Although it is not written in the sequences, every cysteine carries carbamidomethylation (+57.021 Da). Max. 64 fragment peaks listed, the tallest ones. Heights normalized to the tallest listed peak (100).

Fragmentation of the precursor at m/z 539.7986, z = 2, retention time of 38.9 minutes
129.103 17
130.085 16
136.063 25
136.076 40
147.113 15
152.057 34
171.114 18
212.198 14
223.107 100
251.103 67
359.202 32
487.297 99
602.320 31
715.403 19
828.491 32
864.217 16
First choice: SYLLDPSRK (99%)
Modifications: none
Formula: C48H79N13O15
Error: +0.7 ppm
Bonds covered: 5 of 8
Source protein: 3-methyl-2-oxobutanoate hydroxymethyltransferase (panB, Q1LJ86)
Protein positions: 2-10
Measured neutral mass: 1077.583 Da
Stretches of unproven order: S1-Y2, P6-R8
Fragment assignments: 223.107 a2, 487.297 y4, 251.103 b2, 136.076 immonium Y, 828.491 y7, 602.320 y5, 715.403 y6, 129.103 y1-H2O, 130.085 y1-NH3, 147.113 y1

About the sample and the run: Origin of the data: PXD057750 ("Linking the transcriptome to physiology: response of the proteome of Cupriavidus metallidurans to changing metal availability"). The sample under study is from Cupriavidus metallidurans CH34. Sample conditions: medium: Tris-buffered mineral salt medium with sodium gluconate. Enzyme: trypsin. Setup: Orbitrap Exploris 480, HCD.